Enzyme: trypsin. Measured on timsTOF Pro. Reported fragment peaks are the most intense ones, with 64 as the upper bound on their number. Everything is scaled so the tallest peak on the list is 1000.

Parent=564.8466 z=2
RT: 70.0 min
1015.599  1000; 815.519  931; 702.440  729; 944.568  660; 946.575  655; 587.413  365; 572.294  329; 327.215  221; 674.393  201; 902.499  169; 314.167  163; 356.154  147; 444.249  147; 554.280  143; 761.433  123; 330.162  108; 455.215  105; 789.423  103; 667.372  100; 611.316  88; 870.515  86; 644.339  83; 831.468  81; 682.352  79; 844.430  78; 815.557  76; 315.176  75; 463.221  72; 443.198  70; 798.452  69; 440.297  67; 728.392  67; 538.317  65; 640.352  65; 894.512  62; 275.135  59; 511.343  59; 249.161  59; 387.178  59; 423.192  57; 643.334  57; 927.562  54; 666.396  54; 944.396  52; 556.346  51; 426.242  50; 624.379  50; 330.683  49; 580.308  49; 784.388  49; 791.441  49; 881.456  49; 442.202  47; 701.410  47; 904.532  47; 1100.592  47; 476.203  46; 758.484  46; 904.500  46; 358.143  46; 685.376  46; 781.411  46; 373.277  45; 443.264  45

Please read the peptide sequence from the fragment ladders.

Precursor m/z 564.8466, charge 2+, neutral mass 1127.679 Da.

Here is the y series, read from the C-terminus and starting from water plus a proton (19.018):
y ion 373.277: +354.259 = unidentified residues
y ion 587.413: +214.136 = possibly L/I + T (order not shown)
y ion 702.440: +115.027 = D
y ion 815.519: +113.079 = L/I
y ion 944.568: +129.049 = E
y ion 1015.599: +71.031 = A
MH+ - last y ion: 113.09 = L/I

The b ions, taken from the N-terminus, build up from a proton (1.007):
b ion 314.167: +313.160 = unidentified residues
b ion 643.334: +329.167 = unidentified residues

b 643.334 plus y 587.413 differs from the neutral mass plus two protons by 101.05 = T
b 643.334 plus y 373.277 differs from the neutral mass plus two protons by 113.08 = L/I

That gives LAELDTL<354.259>; these steps do not settle the rest. I and L are not distinguished.

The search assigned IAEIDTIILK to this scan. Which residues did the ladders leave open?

The gap of 354.259 is ILK, calculated 354.263.
Total: 1127.680 Da calculated, 1127.679 Da from the precursor.

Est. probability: 0.99
Labelled peaks: 314.167: b3, 373.277: y3, 587.413: y5, 643.334: b6, 702.440: y6, 815.519: y7, 944.568: y8, 1015.599: y9